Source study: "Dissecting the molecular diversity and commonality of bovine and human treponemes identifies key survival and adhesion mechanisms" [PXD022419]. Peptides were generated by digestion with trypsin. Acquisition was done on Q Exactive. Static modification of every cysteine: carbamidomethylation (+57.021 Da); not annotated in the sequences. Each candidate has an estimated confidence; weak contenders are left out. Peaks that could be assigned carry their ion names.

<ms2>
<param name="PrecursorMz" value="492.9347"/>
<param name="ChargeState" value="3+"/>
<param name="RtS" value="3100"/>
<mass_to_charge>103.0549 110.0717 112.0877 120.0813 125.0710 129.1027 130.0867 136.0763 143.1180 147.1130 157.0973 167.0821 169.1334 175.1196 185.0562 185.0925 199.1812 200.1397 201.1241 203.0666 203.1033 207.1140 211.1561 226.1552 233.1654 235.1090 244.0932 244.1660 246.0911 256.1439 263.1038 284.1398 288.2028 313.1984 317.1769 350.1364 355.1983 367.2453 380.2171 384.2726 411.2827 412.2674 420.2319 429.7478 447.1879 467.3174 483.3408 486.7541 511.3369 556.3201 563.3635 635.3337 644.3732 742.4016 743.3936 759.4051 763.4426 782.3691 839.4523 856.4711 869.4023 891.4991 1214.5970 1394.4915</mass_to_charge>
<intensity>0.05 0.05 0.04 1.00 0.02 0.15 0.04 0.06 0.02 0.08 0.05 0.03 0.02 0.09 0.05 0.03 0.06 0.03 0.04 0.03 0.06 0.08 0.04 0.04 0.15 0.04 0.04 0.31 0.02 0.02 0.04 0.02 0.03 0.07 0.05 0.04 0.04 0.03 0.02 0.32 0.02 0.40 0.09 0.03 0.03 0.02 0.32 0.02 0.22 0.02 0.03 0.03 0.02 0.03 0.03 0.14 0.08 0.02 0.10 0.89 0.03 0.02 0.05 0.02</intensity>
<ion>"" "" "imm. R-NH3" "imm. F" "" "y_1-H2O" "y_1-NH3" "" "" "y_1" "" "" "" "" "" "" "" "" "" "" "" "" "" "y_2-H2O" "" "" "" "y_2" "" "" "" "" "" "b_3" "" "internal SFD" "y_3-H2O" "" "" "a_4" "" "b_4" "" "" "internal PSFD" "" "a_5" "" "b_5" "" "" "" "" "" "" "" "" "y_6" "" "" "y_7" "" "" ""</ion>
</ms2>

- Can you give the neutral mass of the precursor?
  1475.782 Da, obtained as 3 × (m/z − 1.00728).

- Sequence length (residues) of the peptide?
  Length: 13 residues.

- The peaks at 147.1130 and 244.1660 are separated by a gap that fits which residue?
  For a gap of 97.0530, the match is proline (P), with residue mass 97.0528.

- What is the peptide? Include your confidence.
  RVGVVPSFDFEPK (almost certain, 99%)